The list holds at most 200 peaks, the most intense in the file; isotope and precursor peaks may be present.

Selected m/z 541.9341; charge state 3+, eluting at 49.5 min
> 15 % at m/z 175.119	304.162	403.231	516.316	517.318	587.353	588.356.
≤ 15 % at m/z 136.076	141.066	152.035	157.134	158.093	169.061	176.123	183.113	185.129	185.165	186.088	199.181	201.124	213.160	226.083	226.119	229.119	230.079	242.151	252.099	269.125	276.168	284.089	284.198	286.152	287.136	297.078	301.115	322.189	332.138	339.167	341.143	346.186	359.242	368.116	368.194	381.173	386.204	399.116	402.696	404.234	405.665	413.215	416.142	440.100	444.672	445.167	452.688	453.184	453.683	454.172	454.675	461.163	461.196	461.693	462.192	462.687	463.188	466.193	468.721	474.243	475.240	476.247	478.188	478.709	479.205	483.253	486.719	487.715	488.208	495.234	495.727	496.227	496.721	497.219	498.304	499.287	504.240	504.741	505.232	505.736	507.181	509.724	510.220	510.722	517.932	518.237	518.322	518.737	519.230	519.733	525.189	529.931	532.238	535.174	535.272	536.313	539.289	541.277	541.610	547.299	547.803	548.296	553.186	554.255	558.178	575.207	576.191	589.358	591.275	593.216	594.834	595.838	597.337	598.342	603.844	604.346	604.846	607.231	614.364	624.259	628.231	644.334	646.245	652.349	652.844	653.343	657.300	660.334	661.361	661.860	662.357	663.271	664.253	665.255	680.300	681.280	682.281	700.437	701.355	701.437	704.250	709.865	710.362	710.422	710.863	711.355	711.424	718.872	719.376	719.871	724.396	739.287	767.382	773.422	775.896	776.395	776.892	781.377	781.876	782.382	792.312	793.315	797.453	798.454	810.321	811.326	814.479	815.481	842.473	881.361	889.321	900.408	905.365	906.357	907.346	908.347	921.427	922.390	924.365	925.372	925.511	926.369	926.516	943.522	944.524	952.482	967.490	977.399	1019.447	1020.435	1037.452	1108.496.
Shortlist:
1) ANDDLKENIAIVER with an aluminium ion in place of three protons (+23.958 Da); the site is not settled	90%
Neutral mass: 1622.780 Da
Matched peaks:
- int IA-CO, 157.134
- a2, 158.093
- b2-NH3, 169.061
- y1, 175.119
- y1+i, 176.123
- int IA, 185.129
- int IV-CO, 185.165
- b2, 186.088
- int VE-CO, 201.124
- int IV, 213.160
- int VE, 229.119
- int ND, 230.079
- b3-NH3, 284.089
- int AIV, 284.198
- y2-H2O, 286.152
- y2-NH3, 287.136
- b3, 301.115
- y2, 304.162
- b6-H2O(2+), 332.138
- b6(2+), 341.143
- int D[Cation:Al]LK, 381.173
- y3-NH3, 386.204
- y3, 403.231
- y3+i, 404.234
- b7(2+), 405.665
- b4, 440.100
- b8-NH3(2+), 454.172
- b8-NH3(2+)+i, 454.675
- b8(2+), 462.687
- b8(2+)+i, 463.188
- y4-H2O, 498.304
- y4-NH3, 499.287
- y4, 516.316
- y4+i, 517.318
- y4+2i, 518.322
- b9(2+), 519.230
- b9(2+)+i, 519.733
- a5, 525.189
- b5-H2O, 535.174
- y9(2+), 536.313
- b5, 553.186
- y5, 587.353
- y5+i, 588.356
- y5+2i, 589.358
- y11-H2O(2+), 653.343
- b6-H2O, 663.271
- b6-NH3, 664.253
- b6-NH3+i, 665.255
- b6, 681.280
- b6+i, 682.281
- y6, 700.437
- y6+i, 701.437
- y12-NH3(2+), 711.355
- b7-H2O, 792.312
- b7-H2O+i, 793.315
- y7-NH3, 797.453
- y7-NH3+i, 798.454
- b7, 810.321
- b7+i, 811.326
- y7, 814.479
- y7+i, 815.481
- b8-H2O, 906.357
- b8-NH3, 907.346
- b8-NH3+i, 908.347
- b8, 924.365
- b8+i, 925.372
- y8-H2O, 925.511
- b8+2i, 926.369
- y8-H2O+i, 926.516
- y8, 943.522
- y8+i, 944.524
- b9-H2O, 1019.447
- b9, 1037.452
- b10, 1108.496

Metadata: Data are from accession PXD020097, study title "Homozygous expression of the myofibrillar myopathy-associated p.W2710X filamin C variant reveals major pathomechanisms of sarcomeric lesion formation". Taxonomy: Mus musculus. Proteolysis was carried out with trypsin. The spectra were recorded on Q Exactive.